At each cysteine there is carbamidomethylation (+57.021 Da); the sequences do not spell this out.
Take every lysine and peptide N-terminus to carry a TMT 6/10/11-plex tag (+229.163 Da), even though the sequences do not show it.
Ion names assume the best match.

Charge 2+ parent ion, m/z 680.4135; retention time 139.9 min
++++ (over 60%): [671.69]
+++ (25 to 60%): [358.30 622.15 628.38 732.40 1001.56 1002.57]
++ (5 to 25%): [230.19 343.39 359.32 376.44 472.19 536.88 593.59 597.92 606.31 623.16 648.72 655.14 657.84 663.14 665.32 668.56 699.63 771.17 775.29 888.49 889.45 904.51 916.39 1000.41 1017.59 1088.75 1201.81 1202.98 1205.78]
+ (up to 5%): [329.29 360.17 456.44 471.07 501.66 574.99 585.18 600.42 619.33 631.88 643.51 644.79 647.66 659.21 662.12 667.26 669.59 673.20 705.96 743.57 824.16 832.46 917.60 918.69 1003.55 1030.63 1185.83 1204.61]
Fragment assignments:
* 671.69 = p-H2O++
* 1001.56 = b7
* 628.38 = b4
* 732.40 = y6
* 888.49 = b6
* 904.51 = y8
* 343.39 = b1
* 1017.59 = y9
* 889.45 = b6 13C
* 1088.75 = b8
* 472.19 = y4
* 456.44 = b2
* 1185.83 = b9
* 600.42 = a4
Match: LLGDFILSPR
Est. probability: 99%
Not ruled out: none
Chemical formula: C61[13C]4H107N14[15N]O16; Calculated monoisotopic mass: 1358.8125 Da; Mass error: -0.0 ppm; Share of listed intensity explained: 40%; Observed mass: 1358.812 Da; Residues whose order the peaks leave open: G3-D4, F5-I6

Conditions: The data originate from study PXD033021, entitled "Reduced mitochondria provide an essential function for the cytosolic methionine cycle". This sample is of Paratrimastix pyriformis origin. Sample details: material: cells; tmt channels: differential centrifugation subcellular fractions (LOPIT). Protease for the digest: trypsin. For these measurements the instrument was Orbitrap Fusion and fragmentation was done by CID. Fragment m/z values are accurate only to about 0.5.